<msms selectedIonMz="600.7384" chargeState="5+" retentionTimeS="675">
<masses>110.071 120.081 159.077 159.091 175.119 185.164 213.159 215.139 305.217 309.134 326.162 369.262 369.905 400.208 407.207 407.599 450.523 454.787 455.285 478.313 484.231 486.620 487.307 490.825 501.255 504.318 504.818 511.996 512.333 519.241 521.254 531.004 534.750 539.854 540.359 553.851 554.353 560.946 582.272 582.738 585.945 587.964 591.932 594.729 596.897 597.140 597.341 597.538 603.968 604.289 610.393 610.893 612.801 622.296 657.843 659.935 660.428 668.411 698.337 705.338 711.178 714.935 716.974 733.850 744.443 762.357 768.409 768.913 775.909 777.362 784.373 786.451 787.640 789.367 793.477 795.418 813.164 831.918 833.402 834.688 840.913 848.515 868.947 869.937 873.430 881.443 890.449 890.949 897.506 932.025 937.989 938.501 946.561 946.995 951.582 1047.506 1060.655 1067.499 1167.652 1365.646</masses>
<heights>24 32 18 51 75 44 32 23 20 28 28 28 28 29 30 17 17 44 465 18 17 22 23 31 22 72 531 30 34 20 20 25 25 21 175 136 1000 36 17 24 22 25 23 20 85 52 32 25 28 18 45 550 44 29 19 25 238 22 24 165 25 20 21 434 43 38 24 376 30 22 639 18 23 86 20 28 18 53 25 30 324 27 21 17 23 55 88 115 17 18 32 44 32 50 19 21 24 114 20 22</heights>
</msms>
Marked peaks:
| m/z | ion |
|---|---|
| 120.081 | immonium F |
| 159.077 | internal-TG |
| 159.091 | immonium W |
| 175.119 | y1 |
| 185.164 | internal-VI-CO |
| 213.159 | internal-VI |
| 215.139 | internal-LT |
| 369.262 | b1 2+ |
| 400.208 | internal-GWR |
| 407.207 | y3 |
| 455.285 | b3 2+ |
| 501.255 | internal-TGWR |
| 504.818 | b4 2+ |
| 521.254 | y4 |
| 554.353 | b5 2+ |
| 560.946 | y15 3+ |
| 597.140 | parent-H2O 5+ |
| 597.341 | parent-NH3 5+ |
| 597.538 | parent-NH3 5+ M+1 |
| 604.289 | y5-H2O |
| 610.893 | b6 2+ |
| 622.296 | y5 |
| 660.428 | b7 2+ |
| 705.338 | y12 2+ |
| 716.974 | b8 2+ |
| 733.850 | y13 2+ |
| 744.443 | b16 3+ |
| 784.373 | y14 2+ |
| 831.918 | y15-H2O 2+ |
| 840.913 | y15 2+ |
| 881.443 | y16-H2O 2+ |
| 890.449 | y16 2+ |
| 890.949 | y16 2+ M+1 |
| 937.989 | y17-H2O 2+ |
| 946.995 | y17 2+ |
| 1067.499 | y10 |
Possible peptides:
#1 [TMTpro]-K[TMTpro]GDVVIVLTGWRPGSGFTNTMR: almost certain
Formula: C122[13C]14H221N33[15N]4O36S
Theoretical neutral mass: 2998.6672 Da
Bonds covered: 15 of 21
Protein match: Pyruvate kinase PKM (PKM, P14618)
Observed mass: 2998.656 Da

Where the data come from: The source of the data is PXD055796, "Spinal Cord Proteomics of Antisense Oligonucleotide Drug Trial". Species sampled: Homo sapiens. Digestion enzyme: trypsin. Run on Orbitrap Astral, fragmented with HCD.